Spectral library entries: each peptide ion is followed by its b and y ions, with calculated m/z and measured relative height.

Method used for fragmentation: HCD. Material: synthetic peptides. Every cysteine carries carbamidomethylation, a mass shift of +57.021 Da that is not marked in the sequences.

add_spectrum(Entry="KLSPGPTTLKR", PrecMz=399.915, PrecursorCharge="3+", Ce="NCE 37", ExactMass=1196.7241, peak_mz=np.array([175.119,208.653,242.186,259.176,303.214,309.700,329.218,358.227,386.737,416.298,435.264,478.780,483.293,517.346,618.393,715.446,772.468,782.441,869.520]), int=np.array([1000,24,145,20,264,29,152,265,216,330,236,49,319,690,604,366,760,19,147]), annotation=["y1","y3++","b2","y4++","y2","y5++","b3","y6++","y7++","y3","y8++","y9++","b5","y4","y5","y6","y7","b8","y8"])

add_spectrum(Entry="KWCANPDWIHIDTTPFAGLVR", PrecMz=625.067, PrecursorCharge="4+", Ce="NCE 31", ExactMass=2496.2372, peak_mz=np.array([175.119,258.169,274.187,380.229,387.271,430.753,444.293,475.212,515.330,654.801,660.292,662.398,711.343,759.451,768.856,819.380,869.904,872.372,919.483,991.965,1058.451,1171.535]), int=np.array([120,43,84,675,98,22,833,34,1000,161,67,397,85,380,196,162,250,47,28,48,35,60]), annotation=["y1","y5++","y2","y7++","y3","y8++","y4","b3","y5","b10++","b5","y6","b11++","y7","b12++","b13++","b14++","b7","y16++","b16++","b8","b9"])

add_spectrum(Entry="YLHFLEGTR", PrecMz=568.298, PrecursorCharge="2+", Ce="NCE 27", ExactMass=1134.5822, peak_mz=np.array([175.119,276.167,277.155,333.188,361.695,414.214,430.225,430.719,462.231,486.767,561.282,575.315,674.366,722.383,803.409,859.442,860.430,961.478,972.526]), int=np.array([13,4,28,45,1,188,1000,318,50,94,34,149,13,258,10,129,41,2,5]), annotation=["y1","y2","b2","y3","y6++","b3","y7++","b7++","y4","y8++","b4","y5","b5","y6","b6","y7","b7","b8","y8"])

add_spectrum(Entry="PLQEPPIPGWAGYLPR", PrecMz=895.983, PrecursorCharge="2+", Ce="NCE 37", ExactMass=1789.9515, peak_mz=np.array([175.119,211.144,272.172,339.203,385.256,468.245,508.769,548.319,565.298,605.341,662.351,662.364,676.378,775.435,862.457,919.478,1016.531,1129.615,1226.668,1323.721,1452.763,1580.822]), int=np.array([28,203,66,323,32,141,74,6,40,60,315,315,66,18,32,61,838,52,307,1000,103,27]), annotation=["y1","b2","y2","b3","y3","b4","y9++","y4","b5","y5","b6","y12++","y6","b7","y7","y8","y9","y10","y11","y12","y13","y14"])